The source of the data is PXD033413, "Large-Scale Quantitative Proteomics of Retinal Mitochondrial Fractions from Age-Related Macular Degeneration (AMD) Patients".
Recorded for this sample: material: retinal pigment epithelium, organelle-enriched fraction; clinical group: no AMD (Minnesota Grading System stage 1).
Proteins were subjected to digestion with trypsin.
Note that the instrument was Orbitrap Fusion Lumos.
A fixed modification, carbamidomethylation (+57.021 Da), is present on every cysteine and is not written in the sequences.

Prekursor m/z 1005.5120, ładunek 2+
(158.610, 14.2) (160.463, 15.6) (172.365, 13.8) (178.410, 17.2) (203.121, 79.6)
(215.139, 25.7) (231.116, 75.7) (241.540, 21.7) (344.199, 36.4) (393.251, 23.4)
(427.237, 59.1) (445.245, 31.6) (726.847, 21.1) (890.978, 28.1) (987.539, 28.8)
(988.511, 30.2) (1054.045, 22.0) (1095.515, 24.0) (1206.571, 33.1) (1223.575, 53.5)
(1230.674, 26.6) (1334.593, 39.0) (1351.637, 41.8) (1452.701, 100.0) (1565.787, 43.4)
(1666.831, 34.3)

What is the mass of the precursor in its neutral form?
In daltons, 2009.009, from (m/z − 1.00728) × 2.

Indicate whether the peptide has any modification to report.
No modification to report.

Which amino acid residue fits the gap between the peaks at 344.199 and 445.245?
Gap 101.046: threonine (T), residue mass 101.048.

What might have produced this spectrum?
MVLTLTQQNDESKEFVK
Confidence: 99%
Other possibilities: none in contention

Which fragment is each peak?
{"203.12": "a2", "215.14": "int(LT)", "231.12": "b2", "344.20": "b3", "393.25": "y3", "427.24": "b4-18", "445.25": "b4", "726.85": "y12^2", "1095.52": "y9", "1206.57": "y10-17", "1223.58": "y10", "1351.64": "y11", "1452.70": "y12", "1565.79": "y13", "1666.83": "y14"}

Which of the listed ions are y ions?
y3, y9, y10, y11, y12, y13 and y14.